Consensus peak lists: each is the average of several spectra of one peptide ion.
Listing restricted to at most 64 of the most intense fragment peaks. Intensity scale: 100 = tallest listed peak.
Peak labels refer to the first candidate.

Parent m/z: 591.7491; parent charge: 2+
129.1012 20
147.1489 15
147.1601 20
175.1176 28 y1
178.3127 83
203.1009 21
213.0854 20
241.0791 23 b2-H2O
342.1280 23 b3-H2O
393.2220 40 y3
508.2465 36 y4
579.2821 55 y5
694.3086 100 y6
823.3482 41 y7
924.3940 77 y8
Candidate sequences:
  EETEDADAFR - near certain
Molecular formula: C48H71N13O22
Calculated monoisotopic mass: 1181.4837 Da
Explained intensity: 70%
Bonds covered: 7 of 9
Protein match: Large ribosomal subunit assembly factor BipA (bipA, P0DTT0)
Species: Escherichia coli

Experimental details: The sample comes from Escherichia coli. Frag. method: HCD.